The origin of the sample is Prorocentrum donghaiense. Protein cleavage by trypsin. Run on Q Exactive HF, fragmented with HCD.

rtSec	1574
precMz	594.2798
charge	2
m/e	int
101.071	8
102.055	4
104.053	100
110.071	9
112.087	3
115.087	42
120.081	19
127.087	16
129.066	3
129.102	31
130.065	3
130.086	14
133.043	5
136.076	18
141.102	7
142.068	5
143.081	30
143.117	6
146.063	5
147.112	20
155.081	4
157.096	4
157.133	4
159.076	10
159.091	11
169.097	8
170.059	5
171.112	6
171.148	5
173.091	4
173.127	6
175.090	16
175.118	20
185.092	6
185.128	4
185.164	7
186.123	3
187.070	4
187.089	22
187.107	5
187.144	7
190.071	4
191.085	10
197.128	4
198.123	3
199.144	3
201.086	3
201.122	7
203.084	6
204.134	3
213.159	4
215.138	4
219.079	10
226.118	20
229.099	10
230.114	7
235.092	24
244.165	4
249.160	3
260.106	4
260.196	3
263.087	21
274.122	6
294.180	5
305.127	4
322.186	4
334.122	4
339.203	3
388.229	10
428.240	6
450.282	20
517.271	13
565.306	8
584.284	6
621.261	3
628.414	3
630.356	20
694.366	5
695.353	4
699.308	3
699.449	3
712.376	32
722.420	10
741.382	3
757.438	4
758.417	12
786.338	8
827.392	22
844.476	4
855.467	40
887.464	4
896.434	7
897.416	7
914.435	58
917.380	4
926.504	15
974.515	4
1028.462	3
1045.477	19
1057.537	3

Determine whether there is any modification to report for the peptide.
None.

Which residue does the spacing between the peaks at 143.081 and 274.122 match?
Spacing 131.041 -> methionine (M), residue mass 131.040.

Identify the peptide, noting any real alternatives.
#1 AAMSDFDRFK (prob. 99%)

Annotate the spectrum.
{"104.05": "immonium M", "112.09": "immonium R-NH3", "115.09": "a2", "120.08": "immonium F", "129.10": "y1-H2O", "130.09": "y1-NH3", "143.08": "b2", "147.11": "y1", "274.12": "b3", "294.18": "y2", "450.28": "y3", "565.31": "y4", "694.37": "y5-H2O", "695.35": "y5-NH3", "712.38": "y5", "897.42": "y7-NH3", "914.44": "y7", "1045.48": "y8"}

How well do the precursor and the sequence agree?
The theoretical value, m/z 594.2793, yields a relative error of +0.8 ppm.